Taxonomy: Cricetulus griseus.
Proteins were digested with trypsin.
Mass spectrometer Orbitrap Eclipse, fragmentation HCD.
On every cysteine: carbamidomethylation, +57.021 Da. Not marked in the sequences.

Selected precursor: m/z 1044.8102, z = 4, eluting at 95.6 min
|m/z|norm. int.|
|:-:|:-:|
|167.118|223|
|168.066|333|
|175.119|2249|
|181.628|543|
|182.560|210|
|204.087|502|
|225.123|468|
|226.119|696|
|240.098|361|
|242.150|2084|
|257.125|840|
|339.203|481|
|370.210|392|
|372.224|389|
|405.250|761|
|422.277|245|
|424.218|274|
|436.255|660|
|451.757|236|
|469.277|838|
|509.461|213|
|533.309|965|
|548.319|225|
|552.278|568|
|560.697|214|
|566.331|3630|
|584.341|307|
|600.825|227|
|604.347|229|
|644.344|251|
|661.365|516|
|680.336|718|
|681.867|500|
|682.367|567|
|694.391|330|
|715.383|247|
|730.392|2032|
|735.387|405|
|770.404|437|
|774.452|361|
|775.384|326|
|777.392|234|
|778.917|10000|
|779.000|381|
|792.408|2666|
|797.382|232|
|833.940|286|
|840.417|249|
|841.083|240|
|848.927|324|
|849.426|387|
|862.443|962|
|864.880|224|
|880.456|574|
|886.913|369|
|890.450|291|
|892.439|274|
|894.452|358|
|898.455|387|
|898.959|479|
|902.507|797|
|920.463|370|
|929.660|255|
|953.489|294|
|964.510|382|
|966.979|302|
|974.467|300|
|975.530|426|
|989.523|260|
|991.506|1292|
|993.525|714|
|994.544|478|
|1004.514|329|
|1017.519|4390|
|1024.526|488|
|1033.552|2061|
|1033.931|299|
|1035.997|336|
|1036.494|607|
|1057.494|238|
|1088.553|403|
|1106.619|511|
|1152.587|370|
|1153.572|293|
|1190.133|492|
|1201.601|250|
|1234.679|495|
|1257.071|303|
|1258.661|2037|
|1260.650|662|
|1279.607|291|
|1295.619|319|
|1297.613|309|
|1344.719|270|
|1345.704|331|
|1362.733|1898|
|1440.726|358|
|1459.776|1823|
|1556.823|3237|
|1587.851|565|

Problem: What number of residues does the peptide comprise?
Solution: Its length is 37 residues.

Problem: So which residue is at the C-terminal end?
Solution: Lysine, written K.

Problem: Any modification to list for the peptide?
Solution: Nope.

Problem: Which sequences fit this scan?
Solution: LQPPPLQQMPQPPTQQQVTILQQPPPLQAMQQPPPQK (prob. 98%)

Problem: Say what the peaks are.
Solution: 372.224 -> y3, 469.277 -> y4, 566.331 -> y5, 694.391 -> y6, 953.489 -> y8, 1024.526 -> y9, 1152.587 -> y10, 1362.733 -> y12, 681.867 -> y12 2+, 1459.776 -> y13, 730.392 -> y13 2+, 1556.823 -> y14, 778.917 -> y14 2+, 242.150 -> b2, 339.203 -> b3, 436.255 -> b4, 533.309 -> b5, 774.452 -> b7, 902.507 -> b8, 1033.552 -> b9, 1258.661 -> b11, 1345.704 -> y12-NH3, 770.404 -> y14-NH3 2+, 898.455 -> y16-NH3 2+, 225.123 -> b2-NH3, 226.119 -> int(QP), 257.125 -> int(QQ), 370.210 -> int(LQQ), 405.250 -> int(PPPL), 424.218 -> int(QPPT), 552.278 -> int(PPTQQ), 604.347 -> int(PPPLQA), 661.365 -> int(PPPLQQ), 680.336 -> int(PPTQQQ), 682.367 -> y12 2+ M+1, 898.959 -> y16-NH3 2+ M+1

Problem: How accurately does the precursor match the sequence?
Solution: With a calculated m/z of 1044.8079, the error comes to +2.2 ppm.

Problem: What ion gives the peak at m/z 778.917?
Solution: The peak at m/z 778.917 is y14 2+: the last 14 residues (PPPLQAMQQPPPQK), charge 2+.

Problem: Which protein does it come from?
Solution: TOX high mobility group box family member 4 (Tox4, A0A9J7HE97), residues 443 to 479; it is shared, with other genes numbering 1.